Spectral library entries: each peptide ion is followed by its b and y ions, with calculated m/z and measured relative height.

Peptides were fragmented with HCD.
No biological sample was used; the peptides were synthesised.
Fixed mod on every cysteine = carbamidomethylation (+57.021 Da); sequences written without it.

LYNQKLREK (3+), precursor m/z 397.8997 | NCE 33
916.536;7(b7) 915.537;16(y7) 801.494;49(y6) 673.436;91(y5) 647.351;3(b5)
545.341;100(y4) 539.804;91(y8++) 458.772;31(b7++) 458.272;70(y7++) 432.257;42(y3)
401.251;13(y6++) 391.198;1(b3) 337.221;6(y5++) 277.155;5(b2) 276.155;7(y2)
273.174;1(y4++) 147.113;12(y1)

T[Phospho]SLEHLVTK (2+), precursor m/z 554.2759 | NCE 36
926.531;20(y8) 839.499;18(y7) 726.414;70(y6) 597.372;45(y5) 463.769;10(y8++)
460.313;28(y4) 420.253;14(y7++) 363.711;3(y6++) 347.229;28(y3) 299.190;6(y5++)
248.160;100(y2) 147.113;78(y1)

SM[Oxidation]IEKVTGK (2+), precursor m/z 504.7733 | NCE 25
862.434;7(b8) 805.412;12(b7) 774.472;100(y7) 704.365;13(b6) 661.388;43(y6)
605.296;3(b5) 532.345;21(y5) 477.201;12(b4) 461.257;21(y8++) 404.250;12(y4)
387.740;12(y7++) 348.159;15(b3) 305.182;23(y3) 235.075;68(b2) 204.134;21(y2)
147.113;13(y1)

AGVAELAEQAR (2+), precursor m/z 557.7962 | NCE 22
940.473;3(b10) 887.458;63(y8) 869.436;7(b9) 816.421;64(y7) 741.378;6(b8)
687.378;72(y6) 612.335;21(b7) 574.294;100(y5) 541.298;40(b6) 522.278;6(y10++)
503.257;53(y4) 493.767;8(y9++) 444.233;17(y8++) 428.214;36(b5) 374.215;18(y3)
299.171;32(b4) 246.156;13(y2) 228.134;44(b3) 175.119;7(y1) 129.066;2(b2)

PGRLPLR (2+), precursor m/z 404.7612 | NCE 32
711.462;1(y6) 634.404;33(b6) 521.319;2(b5) 498.340;26(y4) 424.267;14(b4)
385.256;43(y3) 356.235;7(y6++) 327.724;4(y5++) 317.705;5(b6++) 311.183;19(b3)
288.203;3(y2) 261.163;9(b5++) 212.637;2(b4++) 175.119;100(y1) 155.081;5(b2)

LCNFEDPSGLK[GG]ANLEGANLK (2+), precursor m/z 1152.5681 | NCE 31
1769.903;10(y16) 1640.860;25(y15) 1525.833;100(y14) 1428.781;10(y13) 1375.631;5(b11)
1341.749;25(y12) 1284.727;7(y11) 1171.643;38(y10) 1133.493;8(b10) 1096.026;16(y19++)
1016.011;10(y18++) 963.388;5(b8) 958.989;9(y17++) 929.505;56(y9) 858.468;37(y8)
820.934;9(y15++) 779.303;36(b6) 763.420;43(y14++) 744.425;19(y7) 664.276;16(b5)
631.341;30(y6) 535.233;26(b4) 502.298;46(y5) 445.277;9(y4) 388.165;44(b3)
374.240;20(y3) 274.122;62(b2) 260.197;9(y2) 147.113;6(y1)

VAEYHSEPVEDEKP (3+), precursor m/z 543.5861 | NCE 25
1385.586;3(b12) 1256.543;1(b11) 1141.516;1(b10) 1029.474;3(y9) 1012.473;5(b9)
942.441;1(y8) 913.405;5(b8) 816.352;18(b7) 813.399;13(y7) 765.341;100(y13++)
757.344;4(b13++) 729.823;69(y12++) 716.346;4(y6) 693.296;2(b12++) 687.310;2(b6)
665.302;13(y11++) 628.775;4(b11++) 617.278;24(y5) 600.278;3(b5) 583.770;7(y10++)
571.262;3(b10++) 506.740;6(b9++) 488.235;7(y4) 457.206;26(b8++) 408.680;12(b7++)
407.203;26(y7++) 373.208;10(y3) 300.642;1(b5++) 300.155;4(b3) 244.166;5(y2)
171.113;33(b2) 116.071;19(y1)

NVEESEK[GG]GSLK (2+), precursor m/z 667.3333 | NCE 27
1187.554;3(b10) 1120.548;100(y9) 1074.470;1(b9) 991.505;41(y8) 987.438;1(b8)
930.416;3(b7) 862.463;33(y7) 775.431;8(y6) 688.278;1(b6) 646.388;9(y5)
610.312;18(y10++) 560.778;13(y9++) 559.236;1(b5) 496.256;1(y8++) 472.204;6(b4)
404.250;11(y4) 347.229;3(y3) 343.161;14(b3) 260.197;3(y2) 214.119;39(b2)
147.113;5(y1)